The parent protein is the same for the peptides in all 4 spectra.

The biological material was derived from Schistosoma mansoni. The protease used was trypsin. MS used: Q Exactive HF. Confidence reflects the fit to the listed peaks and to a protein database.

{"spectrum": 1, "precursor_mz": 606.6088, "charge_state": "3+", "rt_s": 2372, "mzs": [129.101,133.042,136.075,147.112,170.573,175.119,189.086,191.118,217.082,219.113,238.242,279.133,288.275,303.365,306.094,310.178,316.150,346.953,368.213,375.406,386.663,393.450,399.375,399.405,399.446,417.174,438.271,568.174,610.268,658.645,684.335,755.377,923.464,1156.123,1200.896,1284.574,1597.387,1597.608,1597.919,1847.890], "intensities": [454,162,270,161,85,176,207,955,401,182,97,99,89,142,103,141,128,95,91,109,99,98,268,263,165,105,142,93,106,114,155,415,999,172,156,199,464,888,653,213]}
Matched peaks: [(147.112, "y1 +K"), (310.178, "y2 +Y"), (438.271, "y3 +K"), (684.335, "y5 +MD"), (755.377, "y6 +A"), (923.464, "y8 +PA"), (1284.574, "y11 +C[Carbamidomethyl]SN"), (219.113, "b2 +AF"), (129.101, "y1-H2O"), (417.174, "b4-H2O"), (191.118, "a2"), (316.150, "int. SEV"), (133.042, "imm(C(cam))"), (136.075, "imm(Y)")]
Peptide call: AFSEVC[Carbamidomethyl]SNPAAMDKYK
ID confidence: 0.99
Close rivals: none close

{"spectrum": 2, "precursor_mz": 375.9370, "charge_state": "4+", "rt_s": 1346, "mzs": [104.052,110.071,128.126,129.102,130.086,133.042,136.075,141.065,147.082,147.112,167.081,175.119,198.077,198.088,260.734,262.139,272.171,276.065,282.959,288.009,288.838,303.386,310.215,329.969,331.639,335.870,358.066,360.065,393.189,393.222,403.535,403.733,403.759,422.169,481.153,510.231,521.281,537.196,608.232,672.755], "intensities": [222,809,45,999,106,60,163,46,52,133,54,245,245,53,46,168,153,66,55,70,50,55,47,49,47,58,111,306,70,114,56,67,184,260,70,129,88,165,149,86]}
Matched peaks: [(147.112, "y1 +K"), (262.139, "y2 +D"), (422.169, "y3 +C[Carbamidomethyl]"), (537.196, "y4 +D"), (608.232, "y5 +A"), (130.086, "b3³⁺ +MKK"), (129.102, "y1-H2O"), (393.189, "int. PSHA"), (393.222, "int. HAIA"), (104.052, "imm(M)"), (110.071, "imm(H)"), (133.042, "imm(C(cam))")]
Peptide call: MKKPSHAIADC[Carbamidomethyl]DK
ID confidence: 0.99
Close rivals: none close

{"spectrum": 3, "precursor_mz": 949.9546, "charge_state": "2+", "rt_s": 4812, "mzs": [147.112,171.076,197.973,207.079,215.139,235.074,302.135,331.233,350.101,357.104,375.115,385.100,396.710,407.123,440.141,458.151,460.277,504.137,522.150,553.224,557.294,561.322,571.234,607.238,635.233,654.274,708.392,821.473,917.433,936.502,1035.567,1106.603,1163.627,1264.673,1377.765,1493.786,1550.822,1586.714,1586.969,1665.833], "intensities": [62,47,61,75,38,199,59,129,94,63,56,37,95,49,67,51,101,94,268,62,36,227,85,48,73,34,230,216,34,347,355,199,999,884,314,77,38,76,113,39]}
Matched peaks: [(147.112, "y1 +K"), (331.233, "y3 +AI"), (460.277, "y4 +E"), (561.322, "y5 +T"), (708.392, "y6 +F"), (821.473, "y7 +L"), (936.502, "y8 +D"), (1035.567, "y9 +V"), (1106.603, "y10 +A"), (1163.627, "y11 +G"), (1264.673, "y12 +T"), (1377.765, "y13 +L"), (235.074, "b2 +M[Oxidation]S"), (350.101, "b3 +D"), (407.123, "b4 +G"), (522.150, "b5 +D"), (635.233, "b6 +L"), (171.076, "b2-CH4SO"), (458.151, "b5-CH4SO"), (504.137, "b5-H2O"), (571.234, "b6-CH4SO"), (207.079, "a2"), (607.238, "a6"), (215.139, "int. LT"), (302.135, "int. TEA"), (375.115, "int. SDGD")]
Peptide call: M[Oxidation]SDGDLTGAVDLFTEAIK
ID confidence: 0.99
Close rivals: none close

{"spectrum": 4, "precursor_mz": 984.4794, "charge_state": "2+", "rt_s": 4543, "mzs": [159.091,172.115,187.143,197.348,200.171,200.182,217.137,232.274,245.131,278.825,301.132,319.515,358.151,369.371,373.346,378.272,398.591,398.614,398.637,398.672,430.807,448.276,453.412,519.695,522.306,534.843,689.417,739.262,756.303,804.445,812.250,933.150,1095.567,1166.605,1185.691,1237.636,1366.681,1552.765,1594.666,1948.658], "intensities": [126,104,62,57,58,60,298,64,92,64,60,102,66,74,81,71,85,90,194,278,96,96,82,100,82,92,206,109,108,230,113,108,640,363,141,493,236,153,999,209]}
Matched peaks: [(448.276, "y4"), (689.417, "y6 +LQ"), (804.445, "y7 +D"), (1095.567, "y9 +YQ"), (1166.605, "y10 +A"), (1237.636, "y11 +A"), (1366.681, "y12 +E"), (1552.765, "y13 +W"), (245.131, "b2 +MI"), (217.137, "a2"), (358.151, "int. GNW"), (159.091, "imm(W)")]
Peptide call: MIGNWEAAYQDLQTSLK
ID confidence: 0.99
Close rivals: none close

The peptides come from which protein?
Putative heat shock protein 70 (Hsp70)-interacting protein (G4VJJ1).

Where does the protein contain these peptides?
MSDGDLTGAVDLFTEAIK (112-129), MKKPSHAIADCDK (148-160), MIGNWEAAYQDLQTSLK (181-197), AFSEVCSNPAAMDKYK (296-311).

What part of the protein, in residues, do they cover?
Coverage 18% (64/356 residues).